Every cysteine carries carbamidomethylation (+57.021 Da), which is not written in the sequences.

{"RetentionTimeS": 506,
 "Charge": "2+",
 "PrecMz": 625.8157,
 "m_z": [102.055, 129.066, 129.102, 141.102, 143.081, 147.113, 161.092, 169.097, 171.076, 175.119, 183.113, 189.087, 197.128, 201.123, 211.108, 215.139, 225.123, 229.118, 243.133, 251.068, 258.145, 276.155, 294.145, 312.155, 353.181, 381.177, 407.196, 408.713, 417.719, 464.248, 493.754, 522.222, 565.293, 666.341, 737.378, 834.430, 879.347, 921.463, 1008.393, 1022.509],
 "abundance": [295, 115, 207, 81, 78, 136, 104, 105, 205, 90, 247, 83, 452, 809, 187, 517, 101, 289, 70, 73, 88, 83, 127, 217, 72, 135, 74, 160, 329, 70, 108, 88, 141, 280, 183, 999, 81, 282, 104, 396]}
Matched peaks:
834.430	y8
201.123	a2
1022.509	y10
417.719	y8(2+)
102.055	a1
229.118	b2
921.463	y9
666.341	y6
312.155	b3-H2O
171.076	internal-TS-H2O
211.108	b2-H2O
737.378	y7
408.713	y8-H2O(2+)
565.293	y5
169.097	internal-PA
161.092	internal-TS-CO
175.119	y1
189.087	internal-TS
141.102	internal-PA-CO
464.248	y4
Putative peptide: EVTSPATTTSTR
Posterior probability: 0.99
Chemical formula: C50H87N15O22
Mass error: +1.5 ppm
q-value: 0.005
Order taken from the database: E1-V2, T9-T11

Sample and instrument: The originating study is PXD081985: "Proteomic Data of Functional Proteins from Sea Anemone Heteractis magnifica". Experimental condition: organism: Heteractis magnifica; material: tentacle tissue. Digestion: trypsin. Data were collected with HCD fragmentation on Q Exactive.